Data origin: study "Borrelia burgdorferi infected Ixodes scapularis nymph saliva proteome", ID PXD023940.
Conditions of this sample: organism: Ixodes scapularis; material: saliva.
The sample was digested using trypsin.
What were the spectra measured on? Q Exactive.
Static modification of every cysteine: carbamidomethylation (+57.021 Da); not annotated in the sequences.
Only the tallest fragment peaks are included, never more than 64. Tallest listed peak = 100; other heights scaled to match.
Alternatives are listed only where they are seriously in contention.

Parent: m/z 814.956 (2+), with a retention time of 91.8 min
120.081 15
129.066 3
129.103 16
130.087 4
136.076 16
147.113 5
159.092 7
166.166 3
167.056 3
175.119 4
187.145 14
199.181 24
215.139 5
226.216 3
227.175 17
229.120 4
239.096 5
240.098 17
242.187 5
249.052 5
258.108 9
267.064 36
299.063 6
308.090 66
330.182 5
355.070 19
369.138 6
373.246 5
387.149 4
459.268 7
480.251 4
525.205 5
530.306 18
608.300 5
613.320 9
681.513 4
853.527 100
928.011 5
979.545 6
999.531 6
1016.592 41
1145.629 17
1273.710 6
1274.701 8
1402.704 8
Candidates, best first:
#1 LLEQEYPLLAAVNR - 0.99
Modified residues: none | Monoisotopic mass: 1627.8934 Da | Cleavages seen: 7 of 13 | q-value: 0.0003
Fragment annotation:
m/z 175.119: y1
m/z 459.268: y4
m/z 530.306: y5
m/z 853.527: y8
m/z 1016.592: y9
m/z 1145.629: y10
m/z 227.175: b2
m/z 613.320: b5
m/z 199.181: a2
m/z 240.098: int(EQ-H2O)
m/z 258.108: int(EQ)
m/z 369.138: int(EQE-H2O)
m/z 387.149: int(EQE)
m/z 136.076: imm Y